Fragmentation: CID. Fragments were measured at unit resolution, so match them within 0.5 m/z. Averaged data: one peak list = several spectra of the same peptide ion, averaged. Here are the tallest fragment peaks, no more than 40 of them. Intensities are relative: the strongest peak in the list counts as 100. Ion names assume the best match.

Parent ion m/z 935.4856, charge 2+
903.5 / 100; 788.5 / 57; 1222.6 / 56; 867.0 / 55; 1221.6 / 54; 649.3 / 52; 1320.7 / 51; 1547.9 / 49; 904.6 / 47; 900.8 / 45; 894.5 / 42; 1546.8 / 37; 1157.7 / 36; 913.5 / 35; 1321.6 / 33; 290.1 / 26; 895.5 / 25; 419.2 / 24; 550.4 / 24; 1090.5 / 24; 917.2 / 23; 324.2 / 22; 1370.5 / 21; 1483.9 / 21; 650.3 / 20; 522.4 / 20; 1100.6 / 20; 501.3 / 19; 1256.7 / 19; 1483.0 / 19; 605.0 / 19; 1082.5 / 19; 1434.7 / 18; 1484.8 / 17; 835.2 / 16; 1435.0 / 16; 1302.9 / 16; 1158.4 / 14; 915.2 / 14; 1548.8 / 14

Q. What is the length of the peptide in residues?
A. 17 residues in total.

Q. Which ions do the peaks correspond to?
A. 324.2 = b2, 419.2 = b3-H2O, 501.3 = y5, 522.4 = a4, 550.4 = b4, 649.3 = b5, 650.3 = b5 iso1, 788.5 = y8, 867.0 = y16++, 903.5 = y9, 904.6 = y9 iso1, 1082.5 = b9, 1221.6 = y12, 1320.7 = y13, 1321.6 = y13 iso1, 1546.8 = y15

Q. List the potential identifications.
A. HWLIVGM[Oxidation]NDSTVLGGVR
Confidence in the match: 0.99

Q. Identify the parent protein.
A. L-arabinose-binding periplasmic protein (araF, P02924), residues 221 to 237.

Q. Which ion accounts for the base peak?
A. The signal at m/z 903.5 is annotated y9: the last 9 residues (DSTVLGGVR), charge 1+.

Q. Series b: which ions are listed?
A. b2, b4, b5 and b9.

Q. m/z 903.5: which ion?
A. It is y9 at m/z 903.5: the last 9 residues (DSTVLGGVR), charge 1+.